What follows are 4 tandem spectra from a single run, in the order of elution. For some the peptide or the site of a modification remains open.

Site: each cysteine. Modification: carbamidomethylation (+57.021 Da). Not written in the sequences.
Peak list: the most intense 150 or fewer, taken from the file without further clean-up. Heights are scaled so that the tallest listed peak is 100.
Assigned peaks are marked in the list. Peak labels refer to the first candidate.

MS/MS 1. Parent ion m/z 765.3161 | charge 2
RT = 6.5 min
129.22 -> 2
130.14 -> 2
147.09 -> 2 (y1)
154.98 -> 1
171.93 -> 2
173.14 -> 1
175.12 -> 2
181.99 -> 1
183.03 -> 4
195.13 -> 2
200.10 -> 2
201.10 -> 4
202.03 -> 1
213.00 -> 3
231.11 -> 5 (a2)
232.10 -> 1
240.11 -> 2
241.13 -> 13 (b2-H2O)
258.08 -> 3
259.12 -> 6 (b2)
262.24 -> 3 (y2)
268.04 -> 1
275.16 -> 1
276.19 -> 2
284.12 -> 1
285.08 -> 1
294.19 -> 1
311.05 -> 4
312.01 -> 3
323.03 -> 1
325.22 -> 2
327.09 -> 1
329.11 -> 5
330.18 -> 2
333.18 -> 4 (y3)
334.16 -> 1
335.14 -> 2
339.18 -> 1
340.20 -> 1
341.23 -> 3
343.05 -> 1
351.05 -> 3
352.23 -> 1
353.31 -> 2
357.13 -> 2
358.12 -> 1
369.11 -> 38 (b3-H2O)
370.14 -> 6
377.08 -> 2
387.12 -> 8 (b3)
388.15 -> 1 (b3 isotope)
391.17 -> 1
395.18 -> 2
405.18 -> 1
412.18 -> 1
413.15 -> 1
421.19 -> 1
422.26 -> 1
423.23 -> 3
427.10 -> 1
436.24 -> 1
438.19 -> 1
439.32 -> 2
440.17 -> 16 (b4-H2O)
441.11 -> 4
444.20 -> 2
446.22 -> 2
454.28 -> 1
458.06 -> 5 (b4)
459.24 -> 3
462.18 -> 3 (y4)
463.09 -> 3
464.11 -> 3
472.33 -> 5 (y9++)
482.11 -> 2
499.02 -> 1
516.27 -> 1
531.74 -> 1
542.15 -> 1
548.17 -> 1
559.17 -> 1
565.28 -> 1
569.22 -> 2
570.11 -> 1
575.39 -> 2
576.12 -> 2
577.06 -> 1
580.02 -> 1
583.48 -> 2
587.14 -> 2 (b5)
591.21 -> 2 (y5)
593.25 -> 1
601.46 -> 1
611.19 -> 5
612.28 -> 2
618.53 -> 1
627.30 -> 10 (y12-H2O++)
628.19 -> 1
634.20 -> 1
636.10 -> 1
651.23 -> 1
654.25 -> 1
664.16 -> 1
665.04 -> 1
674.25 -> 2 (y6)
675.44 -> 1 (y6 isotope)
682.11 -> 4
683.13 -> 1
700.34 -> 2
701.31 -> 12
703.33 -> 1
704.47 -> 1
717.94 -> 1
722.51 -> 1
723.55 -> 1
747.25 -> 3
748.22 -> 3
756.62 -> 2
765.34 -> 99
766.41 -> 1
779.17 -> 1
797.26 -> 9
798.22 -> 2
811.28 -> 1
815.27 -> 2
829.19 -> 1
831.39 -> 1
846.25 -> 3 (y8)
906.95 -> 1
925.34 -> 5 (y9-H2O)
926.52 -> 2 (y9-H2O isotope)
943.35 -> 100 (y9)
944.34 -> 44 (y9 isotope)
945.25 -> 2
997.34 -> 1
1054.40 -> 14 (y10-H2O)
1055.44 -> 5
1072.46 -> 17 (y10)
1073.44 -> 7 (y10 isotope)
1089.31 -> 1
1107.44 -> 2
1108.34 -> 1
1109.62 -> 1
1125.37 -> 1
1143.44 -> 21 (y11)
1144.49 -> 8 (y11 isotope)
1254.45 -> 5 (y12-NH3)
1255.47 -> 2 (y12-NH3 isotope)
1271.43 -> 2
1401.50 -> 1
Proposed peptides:
1. EEQAEPDGT(-h2o)EEADK - 45%
2. EEQAEPD(-h2o)GTEEADK - 40%
3. something else - 15%
The site of the modification is ambiguous.

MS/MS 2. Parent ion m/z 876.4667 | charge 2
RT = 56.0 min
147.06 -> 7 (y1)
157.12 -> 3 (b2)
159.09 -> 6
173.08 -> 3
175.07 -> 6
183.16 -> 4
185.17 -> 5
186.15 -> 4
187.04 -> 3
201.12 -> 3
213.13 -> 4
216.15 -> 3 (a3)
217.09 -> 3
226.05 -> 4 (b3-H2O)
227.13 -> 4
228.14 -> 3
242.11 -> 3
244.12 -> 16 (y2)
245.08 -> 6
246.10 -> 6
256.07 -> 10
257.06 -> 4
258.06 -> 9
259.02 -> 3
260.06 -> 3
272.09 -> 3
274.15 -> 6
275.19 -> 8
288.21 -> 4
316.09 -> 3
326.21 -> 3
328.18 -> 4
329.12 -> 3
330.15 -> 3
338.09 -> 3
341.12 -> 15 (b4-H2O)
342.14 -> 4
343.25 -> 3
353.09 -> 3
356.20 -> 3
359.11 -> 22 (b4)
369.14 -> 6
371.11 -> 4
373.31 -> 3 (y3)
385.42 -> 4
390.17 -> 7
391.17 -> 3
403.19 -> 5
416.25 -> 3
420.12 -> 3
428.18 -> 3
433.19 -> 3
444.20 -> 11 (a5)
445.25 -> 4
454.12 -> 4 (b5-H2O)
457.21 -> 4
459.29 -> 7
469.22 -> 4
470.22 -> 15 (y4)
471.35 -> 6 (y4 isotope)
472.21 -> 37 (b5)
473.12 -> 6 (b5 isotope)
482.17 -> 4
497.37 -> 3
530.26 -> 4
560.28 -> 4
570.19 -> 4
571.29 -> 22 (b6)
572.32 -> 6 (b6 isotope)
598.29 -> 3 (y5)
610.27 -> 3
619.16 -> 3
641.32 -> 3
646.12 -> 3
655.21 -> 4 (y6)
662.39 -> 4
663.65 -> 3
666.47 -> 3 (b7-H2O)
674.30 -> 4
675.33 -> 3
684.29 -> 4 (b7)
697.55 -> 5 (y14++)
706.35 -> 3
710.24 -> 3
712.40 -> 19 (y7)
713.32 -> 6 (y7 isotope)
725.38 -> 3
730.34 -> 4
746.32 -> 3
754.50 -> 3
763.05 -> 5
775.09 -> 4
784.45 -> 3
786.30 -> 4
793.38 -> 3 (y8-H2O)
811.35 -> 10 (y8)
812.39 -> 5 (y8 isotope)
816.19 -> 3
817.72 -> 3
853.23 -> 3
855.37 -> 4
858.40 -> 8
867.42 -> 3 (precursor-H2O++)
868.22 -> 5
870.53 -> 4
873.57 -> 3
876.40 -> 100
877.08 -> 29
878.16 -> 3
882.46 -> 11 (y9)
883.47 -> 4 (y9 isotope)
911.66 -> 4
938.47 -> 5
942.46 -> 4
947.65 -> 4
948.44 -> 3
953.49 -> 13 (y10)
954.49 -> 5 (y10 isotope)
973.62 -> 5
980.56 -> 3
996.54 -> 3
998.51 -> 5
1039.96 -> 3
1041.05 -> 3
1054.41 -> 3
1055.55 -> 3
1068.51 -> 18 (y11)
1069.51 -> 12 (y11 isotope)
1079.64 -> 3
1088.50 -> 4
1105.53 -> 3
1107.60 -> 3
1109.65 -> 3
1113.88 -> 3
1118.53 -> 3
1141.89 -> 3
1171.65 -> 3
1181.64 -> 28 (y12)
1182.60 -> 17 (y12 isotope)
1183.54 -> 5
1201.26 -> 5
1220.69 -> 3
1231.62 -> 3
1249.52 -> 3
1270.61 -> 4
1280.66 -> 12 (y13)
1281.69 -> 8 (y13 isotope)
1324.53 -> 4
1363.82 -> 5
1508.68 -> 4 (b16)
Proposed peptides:
1. (fo)-AGSDLVLDAAVGGKPEPK - 80%
2. something else - 20%

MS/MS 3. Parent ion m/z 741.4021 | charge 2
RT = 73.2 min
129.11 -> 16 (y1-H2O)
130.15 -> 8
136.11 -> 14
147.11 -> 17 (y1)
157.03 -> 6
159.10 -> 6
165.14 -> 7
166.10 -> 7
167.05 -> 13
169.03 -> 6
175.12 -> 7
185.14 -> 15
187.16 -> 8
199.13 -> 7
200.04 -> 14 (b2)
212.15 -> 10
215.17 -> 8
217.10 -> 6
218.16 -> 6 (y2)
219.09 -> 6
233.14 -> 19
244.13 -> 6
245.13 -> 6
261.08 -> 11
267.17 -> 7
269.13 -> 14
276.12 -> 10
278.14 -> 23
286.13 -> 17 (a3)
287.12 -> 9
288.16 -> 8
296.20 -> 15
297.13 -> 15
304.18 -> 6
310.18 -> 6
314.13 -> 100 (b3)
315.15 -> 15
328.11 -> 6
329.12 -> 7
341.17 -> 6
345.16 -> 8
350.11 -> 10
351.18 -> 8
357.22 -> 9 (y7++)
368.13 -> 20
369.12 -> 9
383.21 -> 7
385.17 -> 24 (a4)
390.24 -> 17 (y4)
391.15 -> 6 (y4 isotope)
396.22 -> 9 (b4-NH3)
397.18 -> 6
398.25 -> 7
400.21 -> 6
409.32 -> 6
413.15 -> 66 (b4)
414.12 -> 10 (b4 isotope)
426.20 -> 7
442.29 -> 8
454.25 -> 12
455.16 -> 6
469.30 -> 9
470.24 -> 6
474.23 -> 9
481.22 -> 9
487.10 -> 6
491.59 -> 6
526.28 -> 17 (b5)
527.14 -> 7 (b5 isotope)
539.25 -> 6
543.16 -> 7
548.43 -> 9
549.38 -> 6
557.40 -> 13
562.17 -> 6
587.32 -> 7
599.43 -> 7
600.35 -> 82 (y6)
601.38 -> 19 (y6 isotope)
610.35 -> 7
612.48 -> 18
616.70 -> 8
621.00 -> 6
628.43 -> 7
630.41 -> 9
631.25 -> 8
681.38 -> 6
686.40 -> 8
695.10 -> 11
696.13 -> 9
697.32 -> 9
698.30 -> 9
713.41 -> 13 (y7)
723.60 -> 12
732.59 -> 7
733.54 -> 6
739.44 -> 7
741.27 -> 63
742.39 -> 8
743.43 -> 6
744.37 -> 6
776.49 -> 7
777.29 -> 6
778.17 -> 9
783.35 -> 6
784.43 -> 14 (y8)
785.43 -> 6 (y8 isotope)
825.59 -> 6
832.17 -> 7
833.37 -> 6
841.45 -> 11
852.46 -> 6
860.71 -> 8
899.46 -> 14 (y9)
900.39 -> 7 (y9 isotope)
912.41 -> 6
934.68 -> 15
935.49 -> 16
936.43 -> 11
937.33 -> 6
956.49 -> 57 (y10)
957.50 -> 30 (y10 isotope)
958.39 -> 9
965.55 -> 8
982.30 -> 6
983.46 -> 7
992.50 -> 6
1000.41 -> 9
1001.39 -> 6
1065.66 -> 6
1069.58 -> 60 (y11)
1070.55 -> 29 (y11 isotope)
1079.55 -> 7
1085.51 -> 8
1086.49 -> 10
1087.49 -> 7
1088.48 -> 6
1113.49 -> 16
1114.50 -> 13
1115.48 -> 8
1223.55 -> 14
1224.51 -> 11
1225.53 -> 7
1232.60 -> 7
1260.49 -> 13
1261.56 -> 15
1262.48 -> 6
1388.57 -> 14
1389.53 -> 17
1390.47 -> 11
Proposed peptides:
1. (fo)-GNNVLGDAIPITAAK - 85%
2. something else - 15%
Calculated mass: 1480.7886 Da; Explained intensity: 37%

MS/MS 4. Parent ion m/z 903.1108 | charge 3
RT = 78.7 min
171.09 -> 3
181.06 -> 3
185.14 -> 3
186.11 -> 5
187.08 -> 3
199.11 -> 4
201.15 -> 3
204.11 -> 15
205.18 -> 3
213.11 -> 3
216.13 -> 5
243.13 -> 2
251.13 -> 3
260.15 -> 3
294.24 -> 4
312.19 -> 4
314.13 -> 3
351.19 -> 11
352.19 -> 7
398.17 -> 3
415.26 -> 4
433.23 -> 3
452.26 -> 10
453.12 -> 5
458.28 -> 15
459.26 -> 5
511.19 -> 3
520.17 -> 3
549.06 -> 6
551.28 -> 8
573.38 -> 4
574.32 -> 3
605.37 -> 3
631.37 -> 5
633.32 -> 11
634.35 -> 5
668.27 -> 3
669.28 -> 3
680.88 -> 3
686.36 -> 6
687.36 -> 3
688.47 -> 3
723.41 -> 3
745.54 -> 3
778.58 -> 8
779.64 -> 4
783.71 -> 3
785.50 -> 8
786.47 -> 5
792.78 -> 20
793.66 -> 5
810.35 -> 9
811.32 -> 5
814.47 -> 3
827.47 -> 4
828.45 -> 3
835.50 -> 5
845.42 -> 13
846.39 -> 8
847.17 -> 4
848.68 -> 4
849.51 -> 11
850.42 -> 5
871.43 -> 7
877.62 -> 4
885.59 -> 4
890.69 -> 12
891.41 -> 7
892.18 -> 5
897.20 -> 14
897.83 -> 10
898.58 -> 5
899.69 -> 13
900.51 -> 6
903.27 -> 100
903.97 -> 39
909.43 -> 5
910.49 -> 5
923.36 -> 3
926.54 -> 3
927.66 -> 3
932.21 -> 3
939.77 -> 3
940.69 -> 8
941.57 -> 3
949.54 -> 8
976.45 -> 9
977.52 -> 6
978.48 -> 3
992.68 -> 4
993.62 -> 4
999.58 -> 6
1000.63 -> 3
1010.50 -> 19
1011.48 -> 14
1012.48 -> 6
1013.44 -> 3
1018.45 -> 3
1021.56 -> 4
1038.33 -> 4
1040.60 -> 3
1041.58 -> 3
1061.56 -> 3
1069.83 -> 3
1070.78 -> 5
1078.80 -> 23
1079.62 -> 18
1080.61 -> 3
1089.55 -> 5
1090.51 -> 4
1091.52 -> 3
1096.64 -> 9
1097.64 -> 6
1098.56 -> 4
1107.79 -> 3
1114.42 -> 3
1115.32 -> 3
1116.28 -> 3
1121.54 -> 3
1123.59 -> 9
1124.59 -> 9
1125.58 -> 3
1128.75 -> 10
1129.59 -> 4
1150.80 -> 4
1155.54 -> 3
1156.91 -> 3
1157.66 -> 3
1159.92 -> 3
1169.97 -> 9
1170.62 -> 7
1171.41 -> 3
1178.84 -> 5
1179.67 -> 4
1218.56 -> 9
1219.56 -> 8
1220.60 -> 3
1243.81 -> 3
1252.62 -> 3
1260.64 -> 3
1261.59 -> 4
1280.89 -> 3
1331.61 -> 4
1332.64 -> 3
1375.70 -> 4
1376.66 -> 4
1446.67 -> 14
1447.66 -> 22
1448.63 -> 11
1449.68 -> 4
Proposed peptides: unidentified

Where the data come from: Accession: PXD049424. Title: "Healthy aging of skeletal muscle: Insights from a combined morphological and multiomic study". Species: Homo sapiens. The sample: material: skeletal muscle biopsy; clinical group: healthy (no neuromuscular disorder); extract: whole tissue protein lysate, tryptic digest. The enzyme used for digestion was trypsin. The mass spectrometer used was Orbitrap Fusion Lumos, with HCD as the fragmentation method. Low-resolution MS/MS; allow 0.5 m/z on fragment masses.